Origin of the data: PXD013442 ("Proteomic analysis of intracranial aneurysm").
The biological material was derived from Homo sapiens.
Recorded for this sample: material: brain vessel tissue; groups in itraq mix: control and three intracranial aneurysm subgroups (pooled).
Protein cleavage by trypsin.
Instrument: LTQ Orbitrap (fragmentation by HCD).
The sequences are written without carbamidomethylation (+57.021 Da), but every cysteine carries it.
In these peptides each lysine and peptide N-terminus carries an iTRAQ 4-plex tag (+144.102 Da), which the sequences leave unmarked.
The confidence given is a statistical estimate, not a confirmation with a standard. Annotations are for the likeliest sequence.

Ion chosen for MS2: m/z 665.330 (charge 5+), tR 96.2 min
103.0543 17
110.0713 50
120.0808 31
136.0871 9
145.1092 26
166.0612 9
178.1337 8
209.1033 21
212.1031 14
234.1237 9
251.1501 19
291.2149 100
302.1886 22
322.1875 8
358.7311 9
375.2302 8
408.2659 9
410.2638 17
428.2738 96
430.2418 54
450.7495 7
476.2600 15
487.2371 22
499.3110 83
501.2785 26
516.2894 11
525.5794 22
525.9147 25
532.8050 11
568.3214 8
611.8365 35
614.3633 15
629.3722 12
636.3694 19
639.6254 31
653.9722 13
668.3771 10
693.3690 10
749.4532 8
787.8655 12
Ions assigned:
110.0713  imm. H
145.1092  cleaved tag
209.1033  int AH
212.1031  int PN
251.1501  int LH
291.2149  y1
322.1875  int LHA
375.2302  y5 2+
410.2638  y2-H2O
428.2738  y2
430.2418  b3
476.2600  y7 2+
499.3110  y3
501.2785  b4
532.8050  y8 2+
568.3214  y9 2+
611.8365  y10 2+
614.3633  b5
636.3694  y4
668.3771  y11 2+
749.4532  y5
787.8655  b14 2+
Sequence: VADALTNAVAHVDDMPNALSALSDLHAHK plus a calcium ion in place of two protons (+37.947 Da), site not determined - high, 90%
Protein match: Hemoglobin subunit alpha (HBA1, P69905) | Protein positions: 63-91 | Organism: Homo sapiens